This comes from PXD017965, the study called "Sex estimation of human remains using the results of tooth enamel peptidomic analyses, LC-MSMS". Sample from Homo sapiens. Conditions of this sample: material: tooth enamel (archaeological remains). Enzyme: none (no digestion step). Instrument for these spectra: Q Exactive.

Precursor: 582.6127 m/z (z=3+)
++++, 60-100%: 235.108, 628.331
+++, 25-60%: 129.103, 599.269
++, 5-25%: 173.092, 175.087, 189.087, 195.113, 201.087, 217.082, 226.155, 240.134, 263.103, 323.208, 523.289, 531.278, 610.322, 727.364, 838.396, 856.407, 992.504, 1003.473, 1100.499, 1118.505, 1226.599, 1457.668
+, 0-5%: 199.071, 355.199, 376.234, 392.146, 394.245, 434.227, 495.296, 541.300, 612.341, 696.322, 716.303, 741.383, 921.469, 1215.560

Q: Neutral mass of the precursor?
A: Mass (neutral) 1744.816 Da, computed as (m/z − 1.00728) × 3.

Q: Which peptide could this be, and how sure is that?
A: DFEKPKEEDPPKAES
Assignment confidence: confident
Also possible: -

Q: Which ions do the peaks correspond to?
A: y4 = 434.227, y5 = 531.278, y6 = 628.331, y11 = 1226.599, b2 = 263.103, b3 = 392.146, b8 = 1003.473, b9 = 1118.505, b10 = 1215.560, y2-18 = 217.082, y6-18 = 610.322, b9-18 = 1100.499, b10-18(2+) = 599.269, a2 = 235.108, int AE-28 = 173.092, int PP = 195.113, int AE = 201.087, int KP = 226.155, int PPK = 323.208, int EKP = 355.199, int PPKA = 394.245, int PPKAE = 523.289, int PKEEDP = 696.322

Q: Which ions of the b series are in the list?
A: b2, b3, b8, b9 and b10.

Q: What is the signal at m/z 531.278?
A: For m/z 531.278, the assignment is y5: the last 5 residues (PKAES), charge 1+.